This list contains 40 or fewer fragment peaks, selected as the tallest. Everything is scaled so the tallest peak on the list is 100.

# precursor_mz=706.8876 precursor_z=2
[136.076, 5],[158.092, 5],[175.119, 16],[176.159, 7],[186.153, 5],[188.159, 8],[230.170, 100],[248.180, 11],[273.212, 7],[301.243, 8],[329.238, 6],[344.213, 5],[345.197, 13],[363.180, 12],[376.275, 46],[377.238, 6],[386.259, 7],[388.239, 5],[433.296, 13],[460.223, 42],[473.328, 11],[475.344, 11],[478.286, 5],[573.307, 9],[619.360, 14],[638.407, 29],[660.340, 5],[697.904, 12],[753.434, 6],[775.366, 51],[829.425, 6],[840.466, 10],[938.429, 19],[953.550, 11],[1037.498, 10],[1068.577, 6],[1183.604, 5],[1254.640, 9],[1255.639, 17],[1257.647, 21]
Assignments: 230.170 [tag ion] | 775.366 [b5] | 376.275 [y1] | 460.223 [b2] | 638.407 [y3] | 938.429 [b6] | 345.197 [b1] | 953.550 [y6] | 475.344 [y2] | 840.466 [y5] | 1037.498 [b7] | 573.307 [b3] | 753.434 [y4] | 1068.577 [y7] | 136.076 [Imm-Y] | 660.340 [b4]
Top candidate: (tmt)-DDLSDYVK(tmt)
Confidence: 0.99
Mods: a TMT 6/10/11-plex tag on the N-terminus and a TMT 6/10/11-plex tag on K8; Formula: C57[13C]8H103N11[15N]2O21; Calculated monoisotopic mass: 1411.7601 Da; Cleavages seen: 7 of 7; Protein: Titin (sls, Q9I7U4); Residues: 14567-14574; Precursor neutral mass: 1411.761 Da; Order not shown by the fragments: none

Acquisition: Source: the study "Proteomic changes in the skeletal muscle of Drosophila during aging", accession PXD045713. The material is from Drosophila melanogaster. The sample was digested using trypsin. Data were collected with HCD fragmentation on Orbitrap Fusion.